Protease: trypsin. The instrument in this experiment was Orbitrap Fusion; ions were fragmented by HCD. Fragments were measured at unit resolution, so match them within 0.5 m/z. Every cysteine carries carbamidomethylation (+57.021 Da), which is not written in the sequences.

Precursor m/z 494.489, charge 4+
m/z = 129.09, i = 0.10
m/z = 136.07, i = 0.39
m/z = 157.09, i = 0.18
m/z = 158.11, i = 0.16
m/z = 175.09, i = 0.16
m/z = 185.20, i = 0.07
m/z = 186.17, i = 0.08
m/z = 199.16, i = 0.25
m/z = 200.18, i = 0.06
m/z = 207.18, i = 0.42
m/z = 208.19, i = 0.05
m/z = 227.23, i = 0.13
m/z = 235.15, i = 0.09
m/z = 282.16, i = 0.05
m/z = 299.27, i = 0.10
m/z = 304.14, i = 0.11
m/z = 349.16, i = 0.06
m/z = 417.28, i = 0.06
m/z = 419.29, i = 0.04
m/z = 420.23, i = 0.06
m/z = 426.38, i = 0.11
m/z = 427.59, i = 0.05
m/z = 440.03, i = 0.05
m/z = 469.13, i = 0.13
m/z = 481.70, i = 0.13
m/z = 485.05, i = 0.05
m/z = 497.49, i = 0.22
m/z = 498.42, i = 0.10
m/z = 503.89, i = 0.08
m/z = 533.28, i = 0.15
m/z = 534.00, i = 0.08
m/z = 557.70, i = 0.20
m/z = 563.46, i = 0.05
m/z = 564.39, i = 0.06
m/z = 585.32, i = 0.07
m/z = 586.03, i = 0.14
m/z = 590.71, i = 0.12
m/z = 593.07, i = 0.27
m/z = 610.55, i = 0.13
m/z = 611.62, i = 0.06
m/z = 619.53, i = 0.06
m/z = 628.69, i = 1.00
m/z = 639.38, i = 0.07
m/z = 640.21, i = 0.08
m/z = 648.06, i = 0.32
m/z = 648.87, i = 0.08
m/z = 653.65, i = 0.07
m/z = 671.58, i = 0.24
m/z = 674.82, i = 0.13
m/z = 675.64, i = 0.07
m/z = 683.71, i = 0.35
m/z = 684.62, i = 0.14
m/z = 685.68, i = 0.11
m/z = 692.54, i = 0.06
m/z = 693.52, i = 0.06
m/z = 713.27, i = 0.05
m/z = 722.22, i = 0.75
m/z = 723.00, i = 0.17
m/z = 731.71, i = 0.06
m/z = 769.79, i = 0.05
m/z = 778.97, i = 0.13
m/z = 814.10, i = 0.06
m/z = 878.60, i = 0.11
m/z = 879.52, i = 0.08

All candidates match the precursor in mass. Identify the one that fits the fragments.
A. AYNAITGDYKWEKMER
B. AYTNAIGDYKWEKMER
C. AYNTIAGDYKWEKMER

Candidate A, AYNAITGDYKWEKMER. The b and y ions that match come to 18 for A, 12 for B and 14 for C.

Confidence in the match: very high, 99%
Assignments:
- 175.09: y1
- 304.14: y2
- 563.46: y4
- 282.16: y4^2
- 878.60: y6
- 503.89: y7^2
- 585.32: y8^2
- 671.58: y10^2
- 722.22: y11^2
- 481.70: y11^3
- 814.10: y13^2
- 235.15: b2
- 349.16: b3
- 420.23: b4
- 533.28: b5
- 157.09: y1-H2O
- 417.28: y3-H2O
- 207.18: a2
- 136.07: imm. Y
- 879.52: y6 iso1